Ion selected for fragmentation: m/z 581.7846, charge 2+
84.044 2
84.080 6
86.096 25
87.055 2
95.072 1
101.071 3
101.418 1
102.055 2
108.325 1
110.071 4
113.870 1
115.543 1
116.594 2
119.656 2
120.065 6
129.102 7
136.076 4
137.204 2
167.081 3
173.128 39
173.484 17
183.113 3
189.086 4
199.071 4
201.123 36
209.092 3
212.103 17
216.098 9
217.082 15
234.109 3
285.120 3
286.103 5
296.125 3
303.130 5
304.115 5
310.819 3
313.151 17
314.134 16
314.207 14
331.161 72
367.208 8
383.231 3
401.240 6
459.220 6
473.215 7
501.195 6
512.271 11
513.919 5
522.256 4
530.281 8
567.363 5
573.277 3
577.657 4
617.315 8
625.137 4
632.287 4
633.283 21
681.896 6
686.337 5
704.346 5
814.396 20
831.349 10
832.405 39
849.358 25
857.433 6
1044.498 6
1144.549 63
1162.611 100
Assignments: [(331.161, "y3"), (173.128, "a2"), (832.405, "b8"), (201.123, "b2"), (86.096, "imm L/I"), (849.358, "y8"), (633.283, "y6"), (814.396, "b8-H2O"), (212.103, "int PN"), (313.151, "y3-H2O"), (314.134, "y3-NH3"), (217.082, "y2-NH3"), (314.207, "b3"), (512.271, "b5-H2O"), (831.349, "y8-H2O"), (216.098, "y2-H2O"), (530.281, "b5"), (617.315, "b6"), (401.240, "b4"), (459.220, "y4"), (120.065, "y1"), (286.103, "int SES-H2O"), (304.115, "int SES"), (704.346, "b7"), (303.130, "int SSQ"), (686.337, "b7-H2O"), (285.120, "int SSQ-H2O"), (383.231, "b4-H2O"), (234.109, "y2"), (101.071, "imm Q"), (183.113, "b2-H2O"), (87.055, "imm N"), (84.044, "imm E-H2O"), (102.055, "y1-H2O")]
Rank 1: SLISESSQPNT, probability 0.99
Mods: none | Molecular formula: C47H79N13O21 | Theoretical neutral mass: 1161.5513 Da | Precursor mass error: +2.8 ppm | Backbone bonds with an ion: 9 of 10 | Taxon: Homo sapiens | Neutral mass: 1161.555 Da | Residues the ladder does not order: S1-L2

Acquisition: Sample organism: Homo sapiens. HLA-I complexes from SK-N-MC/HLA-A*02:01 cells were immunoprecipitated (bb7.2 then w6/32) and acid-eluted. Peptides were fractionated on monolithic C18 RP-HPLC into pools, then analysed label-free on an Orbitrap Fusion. Sample details: run type: fraction series; strain: SK-N-MC expressing HLA-A*02:01; material: cells; health: Ewing sarcoma; treatment: untreated; extract: HLA class I peptides (bb7.2 immunoprecipitation); fraction: 2. The peptides were analyzed without enzymatic digestion. Measured on Orbitrap Fusion.